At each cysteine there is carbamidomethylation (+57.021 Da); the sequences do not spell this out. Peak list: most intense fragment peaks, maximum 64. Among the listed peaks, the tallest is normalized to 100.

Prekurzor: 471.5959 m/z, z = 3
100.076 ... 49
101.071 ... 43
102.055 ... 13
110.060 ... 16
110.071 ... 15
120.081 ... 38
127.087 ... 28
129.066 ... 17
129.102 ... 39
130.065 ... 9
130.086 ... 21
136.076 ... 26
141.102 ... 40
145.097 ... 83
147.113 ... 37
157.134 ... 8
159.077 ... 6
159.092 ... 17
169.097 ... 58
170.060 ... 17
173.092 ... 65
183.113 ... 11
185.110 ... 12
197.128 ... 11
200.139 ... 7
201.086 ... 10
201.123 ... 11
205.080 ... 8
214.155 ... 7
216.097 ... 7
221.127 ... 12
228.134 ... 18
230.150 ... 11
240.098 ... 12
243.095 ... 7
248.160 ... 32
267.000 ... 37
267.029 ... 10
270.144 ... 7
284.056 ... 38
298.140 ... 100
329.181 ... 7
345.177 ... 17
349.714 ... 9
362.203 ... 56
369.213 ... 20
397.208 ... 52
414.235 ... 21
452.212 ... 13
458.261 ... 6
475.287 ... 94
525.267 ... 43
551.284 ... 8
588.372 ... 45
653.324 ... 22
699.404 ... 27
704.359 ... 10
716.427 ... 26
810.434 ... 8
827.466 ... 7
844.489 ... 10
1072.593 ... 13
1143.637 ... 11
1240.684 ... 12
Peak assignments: 147.11 y_1, 248.16 y_2, 362.20 y_3, 475.29 y_4, 588.37 y_5, 716.43 y_6, 844.49 y_7, 1072.59 y_9, 1143.64 y_10, 1240.68 y_11, 173.09 b_2, 270.14 b_3, 129.10 y_1-H2O, 130.09 y_1-NH3, 230.15 y_2-H2O, 345.18 y_3-NH3, 458.26 y_4-NH3, 699.40 y_6-NH3, 349.71 y_6-H2O^2+, 827.47 y_7-NH3, 414.24 y_7-NH3^2+, 452.21 b_5-H2O, 551.28 b_6-H2O, 145.10 a_2, 141.10 internal PA-CO, 169.10 internal PA, 200.14 internal VQ-CO, 201.09 internal AE, 216.10 internal NT, 228.13 internal VQ, 298.14 internal PAE, 329.18 internal LNT, 397.21 internal PAEV, 525.27 internal PAEVQ, 653.32 internal PAEVQQ, 101.07 imm Q, 102.06 imm E
Proposed sequence: ATPAEVQQILNTK
Probability: 99%
PTMs: none; Elemental formula: C61H105N17O21; Precursor mass error: -0.9 ppm; Intensity explained: 70%; Backbone bonds with an ion: 10 of 12; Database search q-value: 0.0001; Species: Danio rerio

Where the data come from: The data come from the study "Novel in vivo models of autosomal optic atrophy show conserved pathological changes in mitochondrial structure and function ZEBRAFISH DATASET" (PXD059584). Sampled organism(s): Danio rerio. The sample: material: larval heads. Proteolysis: trypsin. The mass spectrometer was Q Exactive. Where isotope peaks gave a fragment's charge, it was converted to its singly charged m/z.